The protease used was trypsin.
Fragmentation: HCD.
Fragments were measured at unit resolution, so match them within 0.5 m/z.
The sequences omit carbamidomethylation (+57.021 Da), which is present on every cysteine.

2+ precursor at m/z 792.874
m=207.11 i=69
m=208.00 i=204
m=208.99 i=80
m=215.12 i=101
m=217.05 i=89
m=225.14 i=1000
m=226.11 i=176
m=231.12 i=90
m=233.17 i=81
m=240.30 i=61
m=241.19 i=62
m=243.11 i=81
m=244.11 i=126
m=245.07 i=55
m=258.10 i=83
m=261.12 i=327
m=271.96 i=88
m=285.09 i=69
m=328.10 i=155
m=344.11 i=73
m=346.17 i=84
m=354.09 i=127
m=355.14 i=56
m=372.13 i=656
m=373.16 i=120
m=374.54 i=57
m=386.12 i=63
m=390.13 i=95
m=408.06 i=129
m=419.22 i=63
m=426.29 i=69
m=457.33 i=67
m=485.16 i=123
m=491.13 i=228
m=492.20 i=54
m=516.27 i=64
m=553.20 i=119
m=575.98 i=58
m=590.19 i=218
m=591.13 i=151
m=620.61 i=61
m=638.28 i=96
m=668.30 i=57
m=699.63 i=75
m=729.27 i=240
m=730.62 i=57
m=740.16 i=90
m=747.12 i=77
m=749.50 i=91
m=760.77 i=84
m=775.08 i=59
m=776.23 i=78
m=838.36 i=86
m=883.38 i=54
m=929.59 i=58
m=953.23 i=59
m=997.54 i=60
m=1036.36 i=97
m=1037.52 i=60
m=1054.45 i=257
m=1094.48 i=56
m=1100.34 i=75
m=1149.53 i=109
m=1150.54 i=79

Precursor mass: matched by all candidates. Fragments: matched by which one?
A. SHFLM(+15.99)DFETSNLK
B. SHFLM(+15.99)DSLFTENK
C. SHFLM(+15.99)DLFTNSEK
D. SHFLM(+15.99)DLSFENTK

B, peptide SHFLM(+15.99)DSLFTENK.

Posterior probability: 0.99
Assignments: 207.11: b2-H2O; 208.00: b2-NH3; 225.14: b2; 243.11: y2-H2O; 244.11: y2-NH3; 261.12: y2; 344.11: a3; 354.09: b3-H2O; 372.13: b3; 390.13: y3; 457.33: a4; 485.16: b4; 491.13: y4; 492.20: y4 iso1; 638.28: y5; 729.27: b6-H2O; 749.50: y12++; 838.36: y7; 1094.48: b9; 1100.34: y9